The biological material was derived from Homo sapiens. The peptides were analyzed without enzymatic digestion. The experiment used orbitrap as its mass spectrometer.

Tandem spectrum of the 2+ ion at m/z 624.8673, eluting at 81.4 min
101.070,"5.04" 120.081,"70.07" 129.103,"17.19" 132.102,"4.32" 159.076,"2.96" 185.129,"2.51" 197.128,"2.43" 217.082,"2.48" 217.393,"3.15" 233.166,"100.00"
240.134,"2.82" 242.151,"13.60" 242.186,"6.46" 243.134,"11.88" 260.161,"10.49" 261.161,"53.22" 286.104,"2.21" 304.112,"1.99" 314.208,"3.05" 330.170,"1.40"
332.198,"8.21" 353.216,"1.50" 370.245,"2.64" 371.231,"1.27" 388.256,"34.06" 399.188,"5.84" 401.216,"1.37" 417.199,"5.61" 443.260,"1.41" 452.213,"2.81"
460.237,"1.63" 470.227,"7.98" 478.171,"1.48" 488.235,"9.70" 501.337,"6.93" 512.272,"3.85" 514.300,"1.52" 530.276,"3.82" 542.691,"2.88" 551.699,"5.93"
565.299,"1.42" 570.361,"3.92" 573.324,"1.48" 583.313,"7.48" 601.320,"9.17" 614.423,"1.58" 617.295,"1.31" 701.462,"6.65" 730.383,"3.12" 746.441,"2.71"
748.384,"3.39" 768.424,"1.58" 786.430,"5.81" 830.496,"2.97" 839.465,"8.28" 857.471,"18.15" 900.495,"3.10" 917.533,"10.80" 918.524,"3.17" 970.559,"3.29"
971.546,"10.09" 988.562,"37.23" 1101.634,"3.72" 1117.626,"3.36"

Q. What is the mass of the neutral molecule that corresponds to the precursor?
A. 1247.720 Da = 2 × (m/z − 1.00728).

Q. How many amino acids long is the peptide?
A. Peptide length = 11 residues.

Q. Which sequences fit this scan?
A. FLASESLIKQI [0.99]

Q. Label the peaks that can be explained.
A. a2 233.166, immonium F 120.081, b2 261.161, y9 988.562, y3 388.256, y2-H2O 242.151, y2-NH3 243.134, y8 917.533, y2 260.161, b9-H2O 971.546, b3 332.198, y4 501.337, y6 701.462, int(IK) 242.186, int(SESL) 417.199, immonium Q 101.070, y1 132.102, y10 1101.634, b7 748.384, b10 1117.626, y9-H2O 970.559, b7-H2O 730.383, y8-NH3 900.495, int(SLI) 314.208, y7 830.496, int(AS) 159.076, y3-H2O 370.245, int(LA) 185.129, int(SE) 217.082, int(SES-H2O) 286.104, int(SES) 304.112, y5 614.423, b4-H2O 401.216, b6-H2O 617.295, y3-NH3 371.231

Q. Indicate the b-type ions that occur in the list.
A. b2, b3, b7 and b10.

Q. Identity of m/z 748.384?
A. The peak at m/z 748.384 is assigned to b7, which represents the first 7 residues (FLASESL), charge 1+.

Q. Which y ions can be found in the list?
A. y1, y2, y3, y4, y5, y6, y7, y8, y9 and y10.

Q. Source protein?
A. Large ribosomal subunit protein uL1 (RPL10A, P62906), residues 110 to 120.